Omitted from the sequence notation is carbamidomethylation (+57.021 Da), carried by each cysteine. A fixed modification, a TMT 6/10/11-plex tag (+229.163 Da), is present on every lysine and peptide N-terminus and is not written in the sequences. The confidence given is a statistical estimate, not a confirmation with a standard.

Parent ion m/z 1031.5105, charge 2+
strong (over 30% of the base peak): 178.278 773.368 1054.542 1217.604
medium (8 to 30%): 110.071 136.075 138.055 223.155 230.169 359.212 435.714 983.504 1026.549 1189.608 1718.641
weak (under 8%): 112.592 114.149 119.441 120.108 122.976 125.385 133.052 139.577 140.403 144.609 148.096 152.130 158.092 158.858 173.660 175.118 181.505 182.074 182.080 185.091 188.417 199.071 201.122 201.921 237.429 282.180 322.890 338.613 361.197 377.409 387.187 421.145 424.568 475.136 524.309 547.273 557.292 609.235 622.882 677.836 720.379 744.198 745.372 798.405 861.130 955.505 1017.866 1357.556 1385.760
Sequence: EMGPEPLAYHIQEVGY (0.99)
Chemical formula: C91[13C]4H141N20[15N]O28S
Precursor error: -0.8 ppm
Share of listed intensity explained: 46%
Bond coverage: 9 of 15
Observed mass: 2061.006 Da
What each peak is: 110.071 (Imm-H); 136.075 (Imm-Y); 182.080 (y1); 230.169 (tag ion); 282.180 (int. PLA); 359.212 (b1); 547.273 (b3); 677.836 (b10^2+); 745.372 (a5); 773.368 (b5); 798.405 (b12^2+); 955.505 (a7); 983.504 (b7); 1026.549 (a8); 1054.542 (b8); 1189.608 (a9); 1217.604 (b9)

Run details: Species in the dataset: Canis lupus familiaris and Angiostrongylus vasorum. Sample conditions: material: serum; health: healthy; tmt channels: Angiostrongylus vasorum ESP-treated and PBS control, 5 dogs each; extract: post-polymer N-terminal peptides (TAILS). Digestion was done with trypsin. Mass spectrometer Orbitrap Fusion Lumos, fragmentation HCD.